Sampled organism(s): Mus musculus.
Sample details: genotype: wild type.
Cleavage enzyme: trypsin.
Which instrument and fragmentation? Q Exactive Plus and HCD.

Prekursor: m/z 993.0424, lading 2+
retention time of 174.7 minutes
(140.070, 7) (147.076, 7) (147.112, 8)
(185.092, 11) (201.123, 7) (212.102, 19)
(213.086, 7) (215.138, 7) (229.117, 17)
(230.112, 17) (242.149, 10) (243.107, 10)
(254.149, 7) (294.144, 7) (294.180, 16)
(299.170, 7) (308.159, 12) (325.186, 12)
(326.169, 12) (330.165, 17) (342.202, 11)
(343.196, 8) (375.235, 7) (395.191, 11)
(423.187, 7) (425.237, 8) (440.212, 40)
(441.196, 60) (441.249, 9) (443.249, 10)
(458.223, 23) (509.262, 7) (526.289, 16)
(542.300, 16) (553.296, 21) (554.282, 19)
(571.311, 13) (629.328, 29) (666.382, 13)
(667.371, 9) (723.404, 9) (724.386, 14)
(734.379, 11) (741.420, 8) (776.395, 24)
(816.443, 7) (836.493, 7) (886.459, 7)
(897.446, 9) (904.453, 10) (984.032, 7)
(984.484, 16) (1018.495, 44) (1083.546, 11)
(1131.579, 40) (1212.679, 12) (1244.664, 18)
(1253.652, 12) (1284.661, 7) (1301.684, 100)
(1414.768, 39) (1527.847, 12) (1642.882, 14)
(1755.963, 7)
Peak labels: 147.112 -> y1+, 294.180 -> y2+, 441.249 -> y3+, 542.300 -> y4+, 629.328 -> y5+, 776.395 -> y6+, 904.453 -> y7+, 1018.495 -> y8+, 1131.579 -> y9+, 1244.664 -> y10+, 1301.684 -> y11+, 1414.768 -> y12+, 1527.847 -> y13+, 1642.882 -> y14+, 1755.963 -> y15+, 230.112 -> b2+, 343.196 -> b3+, 458.223 -> b4+, 571.311 -> b5+, 1284.661 -> y11-NH3+, 212.102 -> b2-H2O+, 213.086 -> b2-NH3+, 325.186 -> b3-H2O+, 326.169 -> b3-NH3+, 440.212 -> b4-H2O+, 441.196 -> b4-NH3+, 553.296 -> b5-H2O+, 554.282 -> b5-NH3+, 666.382 -> b6-H2O+, 723.404 -> b7-H2O+, 724.386 -> b7-NH3+, 984.032 -> p-H2O++, 201.123 -> int(LD-CO), 215.138 -> int(TL), 229.117 -> int(LD), 243.107 -> int(NQ), 330.165 -> int(TLD), 342.202 -> int(LDL), 443.249 -> int(TLDL)
Candidate: QTLDLLGLINQFSTFFK
Probability: 99%
Modifications: none | Precursor mass error: +1.7 ppm | Explained intensity: 77% | Precursor neutral mass: 1984.070 Da | Residues the ladder does not order: Q1-T2